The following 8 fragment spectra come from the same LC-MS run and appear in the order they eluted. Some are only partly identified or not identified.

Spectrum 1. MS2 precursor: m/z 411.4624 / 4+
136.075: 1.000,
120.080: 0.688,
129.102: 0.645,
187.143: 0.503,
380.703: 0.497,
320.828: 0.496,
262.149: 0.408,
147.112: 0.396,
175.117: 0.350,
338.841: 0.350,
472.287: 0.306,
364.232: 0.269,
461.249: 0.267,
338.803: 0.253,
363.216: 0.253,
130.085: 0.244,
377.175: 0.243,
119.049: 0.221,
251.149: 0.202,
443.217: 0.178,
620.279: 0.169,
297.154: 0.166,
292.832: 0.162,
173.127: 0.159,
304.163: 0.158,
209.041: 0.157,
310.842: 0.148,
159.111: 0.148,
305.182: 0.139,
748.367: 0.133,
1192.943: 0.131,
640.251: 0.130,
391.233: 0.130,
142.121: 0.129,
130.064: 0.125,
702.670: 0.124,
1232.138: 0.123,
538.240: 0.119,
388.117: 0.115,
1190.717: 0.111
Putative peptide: KGQFLSPHEMGNAVK (confidence 90%)
Modifications: none | Molecular formula: C72H115N21O21S | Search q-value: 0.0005
Peak annotations:
Imm-F	120.08
y(1)-H2O	129.10
y(1)-NH3	130.09
y(1)	147.11
y(3)^2+	159.11
b(3)-NH3	297.15
y(8)^2+	443.22
b(4)	461.25
y(7)	748.37

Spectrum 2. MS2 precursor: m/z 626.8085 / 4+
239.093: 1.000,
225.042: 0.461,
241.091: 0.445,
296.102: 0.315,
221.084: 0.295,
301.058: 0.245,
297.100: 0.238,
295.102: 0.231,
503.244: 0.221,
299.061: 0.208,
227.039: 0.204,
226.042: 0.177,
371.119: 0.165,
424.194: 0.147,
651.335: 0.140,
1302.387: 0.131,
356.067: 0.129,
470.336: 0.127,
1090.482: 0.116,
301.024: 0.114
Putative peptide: AGHSAPAKGDLAPGAIPAM(ox)AGGSPGKDS (confidence 60%)
Peak annotations:
b(5)	424.19
y(5)	503.24
b(15)^2+	651.34
y(12)	1090.48

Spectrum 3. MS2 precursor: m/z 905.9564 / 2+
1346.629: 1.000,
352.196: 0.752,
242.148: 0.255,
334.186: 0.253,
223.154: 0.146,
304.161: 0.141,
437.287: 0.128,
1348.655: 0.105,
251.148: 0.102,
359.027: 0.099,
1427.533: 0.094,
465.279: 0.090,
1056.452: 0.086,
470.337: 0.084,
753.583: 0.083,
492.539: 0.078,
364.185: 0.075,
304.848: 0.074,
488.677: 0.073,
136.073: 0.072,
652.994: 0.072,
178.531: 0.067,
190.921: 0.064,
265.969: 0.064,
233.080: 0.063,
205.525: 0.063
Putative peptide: ITHIPTGVVVSC(cam)QDER (confidence 60%)
Peak annotations:
internal HI-CO	223.15
internal HI	251.15
y(2)	304.16
b(3)-H2O	334.19
b(3)	352.20
a(4)	437.29
b(4)	465.28
y(12)	1346.63

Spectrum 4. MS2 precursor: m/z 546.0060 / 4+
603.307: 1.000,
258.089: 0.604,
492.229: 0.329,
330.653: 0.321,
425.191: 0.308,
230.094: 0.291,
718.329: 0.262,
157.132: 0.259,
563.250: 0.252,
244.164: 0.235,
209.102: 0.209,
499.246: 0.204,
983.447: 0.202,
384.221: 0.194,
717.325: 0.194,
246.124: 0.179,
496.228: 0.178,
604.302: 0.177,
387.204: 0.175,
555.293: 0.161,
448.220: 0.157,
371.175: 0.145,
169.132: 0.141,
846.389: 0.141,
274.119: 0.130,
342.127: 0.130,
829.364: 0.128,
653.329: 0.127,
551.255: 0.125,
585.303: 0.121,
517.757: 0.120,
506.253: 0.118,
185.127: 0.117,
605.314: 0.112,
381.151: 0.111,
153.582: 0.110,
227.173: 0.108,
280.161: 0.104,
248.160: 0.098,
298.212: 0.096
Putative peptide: TWHAPGTKPEDLMGPDGM(ox)PK (confidence 90%)
Modifications: oxidation on M18 | Molecular formula: C95H145N25O30S2 | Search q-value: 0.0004
Peak annotations:
y(2)	244.16
y(6)^2+	330.65
internal PED	342.13
y(4)-CH4SO	384.22
b(3)	425.19
y(4)	448.22
internal WHAP	492.23
b(4)	496.23
y(5)-CH4SO	499.25
y(5)	563.25
y(7)	717.33

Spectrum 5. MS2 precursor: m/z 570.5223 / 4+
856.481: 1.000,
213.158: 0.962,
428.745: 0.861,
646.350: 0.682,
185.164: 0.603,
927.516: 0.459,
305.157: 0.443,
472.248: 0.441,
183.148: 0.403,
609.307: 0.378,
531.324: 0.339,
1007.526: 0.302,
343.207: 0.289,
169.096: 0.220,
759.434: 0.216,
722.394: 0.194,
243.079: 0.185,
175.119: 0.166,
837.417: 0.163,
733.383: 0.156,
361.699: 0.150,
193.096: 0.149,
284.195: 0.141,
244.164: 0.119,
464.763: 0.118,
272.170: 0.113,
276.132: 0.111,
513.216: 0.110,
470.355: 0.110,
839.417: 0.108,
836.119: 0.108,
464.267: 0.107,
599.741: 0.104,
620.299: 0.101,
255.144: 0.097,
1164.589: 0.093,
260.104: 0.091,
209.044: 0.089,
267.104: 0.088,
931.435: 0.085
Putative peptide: MQGYFHGTGHGVGLDIHEAPR (confidence 90%)
Modifications: none | Molecular formula: C100H147N31O29S | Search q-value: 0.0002
Peak annotations:
y(1)	175.12
b(2)-NH3	243.08
y(2)-NH3	255.14
b(2)	260.10
y(2)	272.17
y(5)^2+	305.16
y(3)	343.21
y(6)^2+	361.70
y(4)	472.25
y(5)	609.31
y(6)	722.39
y(7)	837.42
y(9)	1007.53
Further peaks fit a co-eluting peptide: VLAPIDGTVVR (2+, m/z 570.34): b(2) 213.16, b(3) 284.20, y(5) 531.32, y(6) 646.35, y(7) 759.43, y(8) 856.48, y(9) 927.52

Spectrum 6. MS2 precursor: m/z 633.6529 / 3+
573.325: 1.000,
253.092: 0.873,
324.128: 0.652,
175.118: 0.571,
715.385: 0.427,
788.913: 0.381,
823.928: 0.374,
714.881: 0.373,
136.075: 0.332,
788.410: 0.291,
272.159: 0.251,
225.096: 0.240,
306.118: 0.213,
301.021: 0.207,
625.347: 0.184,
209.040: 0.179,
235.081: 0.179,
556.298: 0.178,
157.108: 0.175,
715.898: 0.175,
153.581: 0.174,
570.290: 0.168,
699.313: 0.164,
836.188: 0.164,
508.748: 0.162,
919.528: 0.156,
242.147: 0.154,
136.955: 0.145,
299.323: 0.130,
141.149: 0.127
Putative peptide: DHAFPADARPTTVMTIR (confidence 90%)
Modifications: none | Molecular formula: C82H131N25O25S | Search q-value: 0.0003
Peak annotations:
y(1)-H2O	157.11
y(1)	175.12
a(2)	225.10
b(2)-H2O	235.08
b(2)	253.09
b(3)-H2O	306.12
b(3)	324.13
y(10)^2+	573.33
y(13)^2+	714.88
y(13)^2+ isotope	715.39
y(14)^2+	788.41
y(14)^2+ isotope	788.91
y(15)^2+	823.93

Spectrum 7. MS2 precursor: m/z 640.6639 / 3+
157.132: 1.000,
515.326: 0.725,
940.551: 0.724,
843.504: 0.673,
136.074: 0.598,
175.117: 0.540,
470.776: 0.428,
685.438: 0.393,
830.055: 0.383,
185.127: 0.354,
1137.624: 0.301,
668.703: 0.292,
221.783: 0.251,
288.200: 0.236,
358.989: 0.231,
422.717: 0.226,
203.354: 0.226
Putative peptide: ALGDGYSTAGSPGTGLGAVLR (confidence 90%)
Modifications: none | Molecular formula: C82H134N24O29 | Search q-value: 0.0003
Peak annotations:
Imm-Y	136.07
a(2)	157.13
y(1)	175.12
b(2)	185.13
y(2)	288.20
y(10)^2+	470.78
y(5)	515.33
y(7)	685.44
y(9)	843.50
y(10)	940.55
y(13)-H2O	1137.62

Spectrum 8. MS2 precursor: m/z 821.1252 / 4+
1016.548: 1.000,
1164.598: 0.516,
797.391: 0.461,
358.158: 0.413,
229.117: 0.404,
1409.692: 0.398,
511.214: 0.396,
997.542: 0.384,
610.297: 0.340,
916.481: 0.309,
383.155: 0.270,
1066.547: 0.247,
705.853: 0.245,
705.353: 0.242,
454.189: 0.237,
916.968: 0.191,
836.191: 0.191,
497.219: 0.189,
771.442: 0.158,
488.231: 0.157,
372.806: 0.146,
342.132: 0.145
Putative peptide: EMVHIPAGPFTM(ox)GSNDGDPDEAPEHQVFLK (confidence 60%)
Peak annotations:
b(4)	497.22
b(5)	610.30
y(12)^2+	705.35
y(12)^2+ isotope	705.85
y(6)	771.44
y(8)	997.54
y(12)	1409.69

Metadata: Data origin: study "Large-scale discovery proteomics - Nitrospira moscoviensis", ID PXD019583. The biological source of the sample is Nitrospira moscoviensis. The sample: run type: fraction series; strain: M-1; genome: NZ_CP011801.1; material: cells; medium: NOB mineral salts medium with nitrite; setting: membrane bioreactor, steady state; extract: soluble protein fraction, high pH reversed-phase fractionated; fraction: high pH fraction 5. Protein cleavage by trypsin. The instrument used was Q Exactive.